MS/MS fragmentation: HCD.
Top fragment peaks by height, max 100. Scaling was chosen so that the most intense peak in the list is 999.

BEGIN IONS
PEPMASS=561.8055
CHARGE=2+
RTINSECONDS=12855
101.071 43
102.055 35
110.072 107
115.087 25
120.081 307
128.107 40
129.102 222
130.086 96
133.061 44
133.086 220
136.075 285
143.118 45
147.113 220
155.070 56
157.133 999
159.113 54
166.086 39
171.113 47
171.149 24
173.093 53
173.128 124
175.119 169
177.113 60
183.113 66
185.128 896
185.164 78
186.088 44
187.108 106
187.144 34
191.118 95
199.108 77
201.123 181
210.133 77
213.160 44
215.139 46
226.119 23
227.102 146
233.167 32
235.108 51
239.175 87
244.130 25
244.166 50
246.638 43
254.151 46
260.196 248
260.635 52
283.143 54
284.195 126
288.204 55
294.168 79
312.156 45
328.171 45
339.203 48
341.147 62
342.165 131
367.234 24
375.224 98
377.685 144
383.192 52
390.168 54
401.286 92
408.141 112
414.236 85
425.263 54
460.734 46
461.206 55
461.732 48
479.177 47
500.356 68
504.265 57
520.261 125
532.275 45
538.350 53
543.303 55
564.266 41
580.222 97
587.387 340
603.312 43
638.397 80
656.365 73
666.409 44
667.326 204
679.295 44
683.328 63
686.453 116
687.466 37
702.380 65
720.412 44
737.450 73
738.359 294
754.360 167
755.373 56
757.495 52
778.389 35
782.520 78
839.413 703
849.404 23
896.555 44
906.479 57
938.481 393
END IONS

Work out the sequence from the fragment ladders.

The 2+ precursor at m/z 561.8055 corresponds to a neutral mass of 1121.596 Da.

For the y series, read from the C-terminus and start from water plus a proton (19.018):
y1 147.113: +128.095 = K
y2 260.196: +113.083 = L/I
y3 375.224: +115.028 = D
y4 504.265: +129.041 = E
y5 667.326: +163.061 = Y
y6 738.359: +71.033 = A
y7 839.413: +101.054 = T
y8 938.481: +99.068 = V
End of the y ladder to MH+: 184.12 = a gap consistent with A + L/I

b ions in order from the N-terminus, measured from a proton (1.007):
b2 185.128: +184.121 = a gap consistent with A + L/I
b3 284.195: +99.067 = V

Partial sequence: <184.121>VTAYEDLK. Any L could be I.

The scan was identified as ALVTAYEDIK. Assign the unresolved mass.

The gap of 184.121 is AL, calculated 184.121.
The whole peptide comes to 1121.597 Da, against 1121.596 measured.

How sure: almost certain, 99%
Explained peaks: 157.133 = a(2), 185.128 = b(2), 839.413 = y(7), 938.481 = y(8), 738.359 = y(6), 136.075 = immonium Y, 260.196 = y(2), 129.102 = y(1)-H2O, 147.113 = y(1), 667.326 = y(5), 201.123 = internal-VT, 284.195 = b(3), 173.128 = internal-VT-CO, 408.141 = internal-YED, 375.224 = y(3), 130.086 = y(1)-NH3, 185.164 = internal-LV-CO, 183.113 = internal-VT-H2O, 504.265 = y(4), 173.093 = internal-TA, 235.108 = internal-AY, 479.177 = internal-AYED, 460.734 = y(8)-H2O++, 213.160 = internal-LV, 102.055 = immonium E, 367.234 = b(4)-H2O